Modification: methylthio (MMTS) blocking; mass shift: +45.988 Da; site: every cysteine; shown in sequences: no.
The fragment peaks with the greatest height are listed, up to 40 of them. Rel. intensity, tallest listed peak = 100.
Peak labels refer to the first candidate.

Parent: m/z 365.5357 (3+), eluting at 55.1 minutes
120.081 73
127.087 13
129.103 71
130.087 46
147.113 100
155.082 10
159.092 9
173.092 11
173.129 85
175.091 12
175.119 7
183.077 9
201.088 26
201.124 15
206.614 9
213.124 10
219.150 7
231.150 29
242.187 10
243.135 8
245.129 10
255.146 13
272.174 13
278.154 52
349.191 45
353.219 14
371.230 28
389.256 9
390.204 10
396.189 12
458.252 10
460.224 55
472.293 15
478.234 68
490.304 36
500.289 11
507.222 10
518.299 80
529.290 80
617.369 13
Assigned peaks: y1 = 147.113; y2 = 278.154; y3 = 349.191; y4 = 478.234; b2 = 242.187; b3 = 371.230; b4 = 518.299; b5 = 617.369; y1-18 = 129.103; y1-17 = 130.087; y4-18 = 460.224; b3-18 = 353.219; b4-18 = 500.289; a4 = 490.304; EA-28 internal = 173.092; EA-18 internal = 183.077; EA internal = 201.088; LE internal = 243.135; LEF internal = 390.204; F immonium = 120.081
Likeliest peptide: KLEFVEAMK
Match confidence: very high
Modified residues: none
Elemental formula: C50H83N11O14S
Monoisotopic mass: 1093.5842 Da
Bonds covered: 7 of 8
Neutral mass: 1093.585 Da

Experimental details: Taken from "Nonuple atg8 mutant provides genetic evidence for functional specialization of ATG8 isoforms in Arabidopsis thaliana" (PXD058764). Sample: Arabidopsis thaliana. Conditions of this sample: strain: Col-0; material: seedlings, 7-day-old; extract: streptavidin pull-down of biotinylated proteins, on-bead trypsin digest. The proteins were cleaved with trypsin. The spectra come from Orbitrap Exploris 480, and fragmentation was by HCD.